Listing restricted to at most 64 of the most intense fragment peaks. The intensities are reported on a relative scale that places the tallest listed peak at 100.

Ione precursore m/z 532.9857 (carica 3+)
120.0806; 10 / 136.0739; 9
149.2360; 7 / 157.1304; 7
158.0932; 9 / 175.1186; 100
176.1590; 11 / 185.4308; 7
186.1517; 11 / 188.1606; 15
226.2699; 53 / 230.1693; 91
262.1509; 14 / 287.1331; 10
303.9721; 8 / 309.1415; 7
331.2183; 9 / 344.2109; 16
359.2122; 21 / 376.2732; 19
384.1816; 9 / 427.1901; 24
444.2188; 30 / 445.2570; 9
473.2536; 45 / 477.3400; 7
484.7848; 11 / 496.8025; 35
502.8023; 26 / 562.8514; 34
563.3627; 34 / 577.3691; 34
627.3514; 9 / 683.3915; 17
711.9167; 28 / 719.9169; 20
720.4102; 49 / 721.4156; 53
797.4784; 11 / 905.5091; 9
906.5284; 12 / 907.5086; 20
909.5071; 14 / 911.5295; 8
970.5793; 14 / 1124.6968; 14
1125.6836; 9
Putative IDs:
#1 [TMT6plex]-NEPLLK[TMT6plex]PGDR (very likely)
Molecular formula: C65[13C]8H123N17[15N]2O20
Bonds covered: 5 of 9
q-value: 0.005
Source protein: Disco-interacting protein 2 homolog A (DIP2A, Q14689)
Residues: 389-398
Species: Homo sapiens
Observed mass: 1595.935 Da
Order not shown by the fragments: P3-L4, L5-K6, P7-D9
Ion assignments:
175.1186 → y1+
230.1693 → intact tag
473.2536 → b2+
577.3691 → b6++
562.8514 → y8++
444.2188 → y4+
711.9167 → b9++
427.1901 → y4-NH3+
683.3915 → b4+
344.2109 → b1+
1124.6968 → y8+
158.0932 → y1-NH3+
445.2570 → a2+

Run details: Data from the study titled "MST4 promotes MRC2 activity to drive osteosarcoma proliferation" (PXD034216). Species: Homo sapiens. Conditions of this sample: strain: SaOS-2; material: osteosarcoma cells; tmt mix: MST4 overexpression and empty vector control, three replicates each. Proteins were proteolysed with trypsin. Instrument: Orbitrap Fusion; fragmentation: HCD.